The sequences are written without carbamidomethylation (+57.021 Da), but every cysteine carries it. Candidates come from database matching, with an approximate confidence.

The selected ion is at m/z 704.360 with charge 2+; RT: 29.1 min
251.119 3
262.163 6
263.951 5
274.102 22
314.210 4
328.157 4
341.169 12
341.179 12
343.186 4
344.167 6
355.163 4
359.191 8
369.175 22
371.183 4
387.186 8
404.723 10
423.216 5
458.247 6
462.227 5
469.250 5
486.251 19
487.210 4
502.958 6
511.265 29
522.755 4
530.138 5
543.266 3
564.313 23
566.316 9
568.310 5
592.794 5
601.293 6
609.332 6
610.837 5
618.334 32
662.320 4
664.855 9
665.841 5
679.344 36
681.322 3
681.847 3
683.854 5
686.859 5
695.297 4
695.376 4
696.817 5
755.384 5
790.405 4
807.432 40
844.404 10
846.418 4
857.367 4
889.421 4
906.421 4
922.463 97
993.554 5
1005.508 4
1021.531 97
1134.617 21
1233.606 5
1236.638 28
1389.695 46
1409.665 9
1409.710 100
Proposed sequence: GDTIVDKDEFIR
P(correct): 99%
PTMs: none
Chemical formula: C61H98N16O22
Calculated monoisotopic mass: 1406.7042 Da
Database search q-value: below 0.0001
Protein: Acetyl-CoA acetyltransferase (CCNA_00544, A0A0H3C5Q0)
Protein positions: 208-219
Neutral mass: 1406.705 Da
Fragment ions:
- y8, 1021.531
- y7, 922.463
- y6, 807.432
- y5, 679.344
- y10^2+, 618.334
- y8^2+, 511.265
- y4, 564.313
- b3, 274.102
- b4-H2O, 369.175
- y9, 1134.617
- b5, 486.251
- b8, 844.404
- b4, 387.186
- a4, 359.191
- b6, 601.293
- y10-H2O^2+, 609.332
- b11, 1233.606
- int TIV, 314.210
- y5-NH3, 662.320
- y6-NH3, 790.405

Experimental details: Sample organism: Caulobacter vibrioides NA1000. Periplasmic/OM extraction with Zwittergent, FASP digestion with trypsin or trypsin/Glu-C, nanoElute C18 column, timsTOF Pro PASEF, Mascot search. Sample details: strain: NA1000; medium: PYE. Peptides were generated by digestion with trypsin. Analysis was carried out on timsTOF Pro.